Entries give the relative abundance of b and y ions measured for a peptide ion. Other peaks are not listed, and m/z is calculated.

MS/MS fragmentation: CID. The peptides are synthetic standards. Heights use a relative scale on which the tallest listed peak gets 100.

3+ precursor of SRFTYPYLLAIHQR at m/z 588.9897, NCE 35
175.1190=4 y1; 220.6219=7 y3^2; 244.1404=2 b2; 246.6319=1 b4^2; 277.1639=9 y4^2; 303.1775=19 y2
312.6824=10 y5^2; 369.2245=24 y6^2; 376.6899=21 b6^2; 391.2088=2 b3; 425.7665=15 y7^2; 440.2365=57 y3
458.2216=21 b7^2; 492.2565=9 b4; 507.2982=2 y8^2; 514.7636=50 b8^2; 553.3205=73 y4; 555.8246=14 y9^2
571.3057=49 b9^2; 606.8242=25 b10^2; 624.3576=100 y5; 637.3562=3 y10^2; 655.3198=22 b5; 663.3663=4 b11^2
687.8801=3 y11^2; 731.8957=21 b12^2; 737.4417=69 y6; 752.3726=3 b6; 761.4142=6 y12^2; 795.9250=15 b13^2
850.5258=20 y7; 915.4359=39 b7; 1013.5891=2 y8; 1028.5200=37 b8; 1141.6040=5 b9; 1212.6411=10 b10
1325.7252=5 b11

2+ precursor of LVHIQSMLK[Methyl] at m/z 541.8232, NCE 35
350.2187=11 b3; 435.7469=100 y7^2; 463.3027=4 b4; 485.2811=6 y8^2; 492.2850=4 y4; 591.3613=2 b5
620.3436=13 y5; 733.4277=19 y6; 870.4866=10 y7; 922.5179=2 b8

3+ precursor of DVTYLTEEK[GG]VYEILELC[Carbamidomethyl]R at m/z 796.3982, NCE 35
316.1503=3 b3; 335.1496=25 y2; 345.6838=1 y5^2; 402.2258=2 y6^2; 448.2337=42 y3; 479.2137=4 b4
548.2788=8 y8^2; 577.2762=100 y4; 592.2977=12 b5; 597.8130=4 y9^2; 646.8221=3 b10^2; 690.3604=64 y5
693.3454=8 b6; 718.8820=11 y10^2; 728.3538=8 b11^2; 783.4033=3 y11^2; 803.4444=20 y6; 822.3880=3 b7
847.9246=10 y12^2; 849.4171=78 b13^2; 898.4484=22 y13^2; 905.9591=50 b14^2; 932.4870=17 y7; 951.4305=6 b8
970.4804=44 b15^2; 1027.0225=37 b16^2; 1036.5221=21 y15^2; 1087.0459=19 y16^2; 1095.5503=10 y8; 1107.0377=12 b17^2
1193.5685=7 b9; 1194.6188=6 y9; 1292.6368=16 b10; 1455.7002=4 b11; 1584.7428=7 b12; 1697.8269=2 b13

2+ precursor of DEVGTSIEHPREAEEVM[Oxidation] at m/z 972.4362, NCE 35
344.1452=2 b3; 401.1667=1 b4; 484.7196=2 b9^2; 502.2144=2 b5; 523.2068=5 y4; 557.2533=1 y9^2
589.2464=2 b6; 594.2440=4 y5; 611.2966=3 b11^2; 621.7746=2 y10^2; 678.3167=1 y11^2; 702.3304=3 b7
711.3364=3 b13^2; 721.8326=7 y12^2; 723.2866=1 y6; 772.3565=4 y13^2; 775.8577=16 b14^2; 800.8672=20 y14^2
831.3730=19 b8; 840.3790=81 b15^2; 850.4014=28 y15^2; 879.3876=4 y7; 889.9132=100 b16^2; 914.9227=26 y16^2
976.4404=10 y8; 1065.4847=1 b10; 1113.4994=44 y9; 1221.5858=4 b11; 1242.5419=28 y10; 1350.6284=4 b12
1355.6260=8 y11; 1421.6655=4 b13; 1442.6581=9 y12; 1543.7057=2 y13; 1550.7081=6 b14; 1600.7272=4 y14
1679.7507=5 b15; 1778.8191=2 b16